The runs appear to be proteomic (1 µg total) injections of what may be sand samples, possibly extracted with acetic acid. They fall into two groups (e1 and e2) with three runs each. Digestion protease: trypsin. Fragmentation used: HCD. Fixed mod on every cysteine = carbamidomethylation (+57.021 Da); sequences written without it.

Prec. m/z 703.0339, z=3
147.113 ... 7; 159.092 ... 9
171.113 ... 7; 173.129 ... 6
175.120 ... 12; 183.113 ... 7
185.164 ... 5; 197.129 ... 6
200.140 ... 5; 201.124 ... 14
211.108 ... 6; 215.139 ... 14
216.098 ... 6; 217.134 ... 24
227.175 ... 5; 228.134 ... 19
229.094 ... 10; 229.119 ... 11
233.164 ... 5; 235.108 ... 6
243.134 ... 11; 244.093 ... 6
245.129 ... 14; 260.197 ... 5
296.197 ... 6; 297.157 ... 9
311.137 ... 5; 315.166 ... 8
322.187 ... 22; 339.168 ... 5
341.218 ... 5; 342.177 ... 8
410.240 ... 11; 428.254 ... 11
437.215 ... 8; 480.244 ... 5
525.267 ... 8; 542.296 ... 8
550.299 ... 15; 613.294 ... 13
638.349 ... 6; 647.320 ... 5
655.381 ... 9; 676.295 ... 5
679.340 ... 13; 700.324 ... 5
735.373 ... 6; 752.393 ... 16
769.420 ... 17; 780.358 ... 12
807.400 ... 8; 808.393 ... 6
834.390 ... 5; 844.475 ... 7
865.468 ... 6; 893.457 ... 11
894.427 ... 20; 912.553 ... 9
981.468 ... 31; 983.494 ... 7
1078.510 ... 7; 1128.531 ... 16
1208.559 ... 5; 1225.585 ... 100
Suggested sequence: VQSLLNNIPFSSQEIDRF - 0.99
Mods: none
Elemental formula: C94H147N25O30
Theoretical neutral mass: 2106.0746 Da
Mass error: +2.5 ppm
Explained intensity: 75%
Backbone bonds with an ion: 14 of 17
Order not fixed by the main ion series: V1-Q2, L5-N6, R17-F18
Ion assignments:
1225.585  y10
981.468  y8
217.134  int(PF-CO)
322.187  y2
894.427  y7
228.134  b2
769.420  b7
1128.531  y9
752.393  b7-NH3
550.299  y4
201.124  int(SL)
245.129  int(PF)
215.139  int(EI-CO)
679.340  y5
613.294  y10(2+)
243.134  int(EI)
410.240  b4-H2O
229.119  int(ID)
428.254  b4
229.094  int(NN)
655.381  b6
297.157  b3-H2O
437.215  y3
315.166  b3
342.177  int(LNN)
807.400  y6
183.113  int(SL-H2O)
638.349  b6-NH3
216.098  int(QS)
865.468  b8-NH3
235.108  int(FS)
211.108  b2-NH3
173.129  int(SL-CO)
1208.559  y10-NH3
200.140  a2
227.175  int(LL)
676.295  int(PFSSQE)
341.218  int(LLN)